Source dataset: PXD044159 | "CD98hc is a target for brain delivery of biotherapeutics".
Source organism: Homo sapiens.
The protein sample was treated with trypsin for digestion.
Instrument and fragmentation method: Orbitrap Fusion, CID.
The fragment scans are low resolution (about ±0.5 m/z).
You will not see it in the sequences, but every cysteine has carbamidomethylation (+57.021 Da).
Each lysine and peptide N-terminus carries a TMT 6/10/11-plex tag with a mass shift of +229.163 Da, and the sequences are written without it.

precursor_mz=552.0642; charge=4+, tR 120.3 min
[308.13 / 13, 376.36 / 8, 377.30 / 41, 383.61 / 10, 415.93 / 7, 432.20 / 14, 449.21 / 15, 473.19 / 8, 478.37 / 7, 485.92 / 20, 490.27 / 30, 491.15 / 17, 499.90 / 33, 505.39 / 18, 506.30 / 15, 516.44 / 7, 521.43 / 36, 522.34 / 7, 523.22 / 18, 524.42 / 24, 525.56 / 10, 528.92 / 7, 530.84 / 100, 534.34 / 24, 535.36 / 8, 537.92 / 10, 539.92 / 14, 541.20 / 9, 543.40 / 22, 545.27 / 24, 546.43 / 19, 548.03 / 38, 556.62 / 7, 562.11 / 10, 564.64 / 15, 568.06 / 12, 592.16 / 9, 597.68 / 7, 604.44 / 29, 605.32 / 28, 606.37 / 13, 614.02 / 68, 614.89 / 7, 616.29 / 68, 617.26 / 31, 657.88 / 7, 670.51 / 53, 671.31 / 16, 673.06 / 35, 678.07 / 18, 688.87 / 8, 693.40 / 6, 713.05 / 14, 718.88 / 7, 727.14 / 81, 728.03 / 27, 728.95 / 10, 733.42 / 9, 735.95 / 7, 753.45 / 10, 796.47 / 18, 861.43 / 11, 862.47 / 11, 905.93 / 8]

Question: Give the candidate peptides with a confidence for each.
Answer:
#1 YLVQQHLDLLHALQER (prob. 99%)

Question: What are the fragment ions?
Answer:
- y3 +QER, 432.20
- y4 +L, 545.27
- y5 +A, 616.29
- y6 +H, 753.45
- y6++, 377.30
- y8++ +LL, 490.27
- y9++ +D, 548.03
- y10++ +L, 604.44
- y11++ +H, 673.06
- b4, 733.42
- b5 +Q, 861.43
- b6++ +H, 499.90
- b8++ +LD, 614.02
- b9++ +L, 670.51
- b10++ +L, 727.14
- b11+++ +H, 530.84
- a2, 478.37
- y5 isotope, 617.26

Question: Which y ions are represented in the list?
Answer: y3, y4, y5, y6, y8, y9, y10 and y11.

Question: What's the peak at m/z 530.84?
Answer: It is b11+++ at m/z 530.84: the first 11 residues (YLVQQHLDLLH), charge 3+.

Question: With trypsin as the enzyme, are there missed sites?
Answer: Zero.

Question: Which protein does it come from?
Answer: Rho guanine nucleotide exchange factor 33 (ARHGEF33, A8MVX0), residues 315 to 330.